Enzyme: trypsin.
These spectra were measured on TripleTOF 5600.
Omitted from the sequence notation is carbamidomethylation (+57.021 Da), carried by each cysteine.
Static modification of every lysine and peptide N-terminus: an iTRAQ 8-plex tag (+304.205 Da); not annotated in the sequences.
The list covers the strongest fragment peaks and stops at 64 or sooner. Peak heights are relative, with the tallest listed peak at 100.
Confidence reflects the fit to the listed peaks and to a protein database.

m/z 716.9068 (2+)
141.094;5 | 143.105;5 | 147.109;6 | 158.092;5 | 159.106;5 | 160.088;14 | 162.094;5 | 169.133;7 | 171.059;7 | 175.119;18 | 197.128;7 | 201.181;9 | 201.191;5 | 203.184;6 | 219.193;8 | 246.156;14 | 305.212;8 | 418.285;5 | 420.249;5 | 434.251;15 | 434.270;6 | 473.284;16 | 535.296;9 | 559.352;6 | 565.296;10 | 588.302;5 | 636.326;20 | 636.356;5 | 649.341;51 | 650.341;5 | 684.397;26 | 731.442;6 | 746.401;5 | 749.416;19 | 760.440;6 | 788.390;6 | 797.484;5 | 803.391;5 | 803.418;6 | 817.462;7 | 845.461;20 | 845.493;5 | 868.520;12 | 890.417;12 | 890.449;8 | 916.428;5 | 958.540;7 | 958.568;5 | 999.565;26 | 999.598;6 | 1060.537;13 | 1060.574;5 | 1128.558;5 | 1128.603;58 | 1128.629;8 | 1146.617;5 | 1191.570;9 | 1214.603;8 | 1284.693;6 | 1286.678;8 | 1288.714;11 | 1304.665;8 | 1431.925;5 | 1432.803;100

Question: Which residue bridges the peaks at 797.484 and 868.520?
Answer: The gap is 71.036, which matches alanine (A), residue mass 71.037.

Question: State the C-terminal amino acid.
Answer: R = arginine.

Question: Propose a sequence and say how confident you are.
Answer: EMAIPVLEAR
How sure: confident
Not ruled out: none

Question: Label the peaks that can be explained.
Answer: y1-NH3 (158.092), y1 (175.119), y2 (246.156), cleaved tag (305.212), b1 (434.251), b2 (565.296), b3 (636.326), y6 (684.397), b4 (749.416), y7 (797.484), y8 (868.520), y9 (999.565), p (1432.803)

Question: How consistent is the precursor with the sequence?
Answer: Calculation gives m/z 716.9104, hence an error of -5.0 ppm.

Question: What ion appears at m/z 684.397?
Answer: m/z 684.397: y6, the last 6 residues (PVLEAR), charge 1+.

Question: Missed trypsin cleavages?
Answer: No missed cleavages.

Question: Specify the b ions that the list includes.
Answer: b1, b2, b3 and b4.